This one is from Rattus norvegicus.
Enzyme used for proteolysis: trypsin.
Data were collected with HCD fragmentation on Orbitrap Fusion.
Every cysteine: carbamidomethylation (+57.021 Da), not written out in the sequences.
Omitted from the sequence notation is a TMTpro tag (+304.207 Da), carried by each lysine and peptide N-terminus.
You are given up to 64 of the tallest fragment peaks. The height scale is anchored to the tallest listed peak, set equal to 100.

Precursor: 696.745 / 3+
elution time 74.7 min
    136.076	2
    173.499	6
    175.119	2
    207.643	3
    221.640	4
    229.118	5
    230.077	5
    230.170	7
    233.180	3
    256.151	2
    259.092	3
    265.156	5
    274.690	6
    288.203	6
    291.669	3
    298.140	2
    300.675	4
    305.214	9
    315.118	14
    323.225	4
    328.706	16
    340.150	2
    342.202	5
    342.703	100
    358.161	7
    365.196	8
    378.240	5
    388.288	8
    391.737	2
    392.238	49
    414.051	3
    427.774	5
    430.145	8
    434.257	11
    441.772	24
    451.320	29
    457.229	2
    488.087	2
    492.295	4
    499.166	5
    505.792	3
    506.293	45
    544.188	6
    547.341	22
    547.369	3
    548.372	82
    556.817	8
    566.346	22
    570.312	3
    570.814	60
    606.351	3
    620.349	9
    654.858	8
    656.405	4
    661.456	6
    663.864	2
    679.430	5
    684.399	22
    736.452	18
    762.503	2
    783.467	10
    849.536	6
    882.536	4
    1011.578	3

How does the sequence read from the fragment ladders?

The precursor's neutral mass is 2087.213 Da, given m/z 696.745 and charge 3+.

y series, C-terminal residue first, counted from water plus a proton (19.018):
y1 451.320: +432.302 = K(+304.21)
y2 548.372: +97.052 = P
y3 661.456: +113.084 = L/I
y4 762.503: +101.047 = T
y5 849.536: +87.033 = S
Last y ion to whole peptide (MH+): 1238.68 = a stretch that the mass alone does not identify

b series, N-terminal residue first, counted from a proton (1.007):
b1 434.257: +433.250 = E with the terminal +304.21
b2 547.341: +113.084 = L/I
b3 684.399: +137.058 = H
b4 783.467: +99.068 = V
b5 882.536: +99.069 = V
b6 1011.578: +129.042 = E

b 1011.578 plus y 849.536 differs from the neutral mass plus two protons by 228.11 = a gap that could be D + L/I, or E + V

That gives ELHVVE[gap 228.11]STLPK; these steps do not settle the rest. Any L could be I.

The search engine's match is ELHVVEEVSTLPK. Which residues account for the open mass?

- EV: calculated 228.111, observed 228.11
Calculated mass 2087.212 Da; observed 2087.213 Da.

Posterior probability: 0.99
Assignments: internal-VE = 229.118; internal-EE = 259.092; y2 2+ = 274.690; intact tag = 305.214; internal-VEE-H2O = 340.150; b3 2+ = 342.703; internal-VEE = 358.161; b4 2+ = 392.238; b1 = 434.257; b5 2+ = 441.772; y1 = 451.320; internal-VVEE = 457.229; b6 2+ = 506.293; b2 = 547.341; y2 = 548.372; b7 2+ = 570.814; b8 2+ = 620.349; b9-H2O 2+ = 654.858; a3 = 656.405; y3 = 661.456; b9 2+ = 663.864; b3 = 684.399; y4 = 762.503; b4 = 783.467; y5 = 849.536; b5 = 882.536; b6 = 1011.578